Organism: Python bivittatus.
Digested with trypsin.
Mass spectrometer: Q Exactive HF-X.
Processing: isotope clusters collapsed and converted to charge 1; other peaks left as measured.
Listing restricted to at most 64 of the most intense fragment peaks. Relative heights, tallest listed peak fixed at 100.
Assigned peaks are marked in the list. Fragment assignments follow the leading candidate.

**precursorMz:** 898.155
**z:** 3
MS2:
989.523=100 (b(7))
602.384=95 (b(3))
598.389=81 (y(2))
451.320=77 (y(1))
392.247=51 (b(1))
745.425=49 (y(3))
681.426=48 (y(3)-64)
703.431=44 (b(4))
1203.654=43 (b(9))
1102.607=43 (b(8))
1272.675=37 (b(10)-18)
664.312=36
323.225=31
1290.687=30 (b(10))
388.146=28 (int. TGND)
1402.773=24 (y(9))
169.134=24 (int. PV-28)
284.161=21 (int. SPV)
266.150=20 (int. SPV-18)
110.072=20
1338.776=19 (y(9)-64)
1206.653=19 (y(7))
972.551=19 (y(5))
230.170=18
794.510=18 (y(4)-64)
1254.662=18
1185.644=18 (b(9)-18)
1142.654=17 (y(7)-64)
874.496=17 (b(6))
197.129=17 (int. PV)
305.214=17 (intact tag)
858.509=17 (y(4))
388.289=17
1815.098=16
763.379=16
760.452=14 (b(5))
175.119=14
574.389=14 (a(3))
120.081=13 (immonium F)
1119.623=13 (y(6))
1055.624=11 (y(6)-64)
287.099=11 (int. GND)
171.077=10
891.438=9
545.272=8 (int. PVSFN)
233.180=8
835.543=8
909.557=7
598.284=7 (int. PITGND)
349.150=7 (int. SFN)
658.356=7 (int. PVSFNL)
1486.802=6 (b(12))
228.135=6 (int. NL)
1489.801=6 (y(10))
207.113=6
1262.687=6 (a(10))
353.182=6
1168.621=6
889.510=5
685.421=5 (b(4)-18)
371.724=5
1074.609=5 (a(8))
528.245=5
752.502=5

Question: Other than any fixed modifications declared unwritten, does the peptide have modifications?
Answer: Yes, the peptide is modified: a TMTpro tag on the N-terminus, oxidation on M17 and a TMTpro tag on K19.

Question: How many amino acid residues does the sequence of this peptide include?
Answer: Peptide length = 19 residues.

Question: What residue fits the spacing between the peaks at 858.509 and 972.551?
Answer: The distance between the peaks is 114.042, which fits the residue mass of asparagine (N), 114.043.

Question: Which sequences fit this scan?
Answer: [+304.2071]-SPITGNDLTSPVSFNLM[+15.9949]FK[+304.2071], almost certain

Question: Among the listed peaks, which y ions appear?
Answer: y1, y2, y3, y4, y5, y6, y7, y9 and y10.

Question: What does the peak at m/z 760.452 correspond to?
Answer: It is b(5) at m/z 760.452: the first 5 residues (SPITG), charge 1+.

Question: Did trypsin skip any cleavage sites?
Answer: Missed cleavages: none.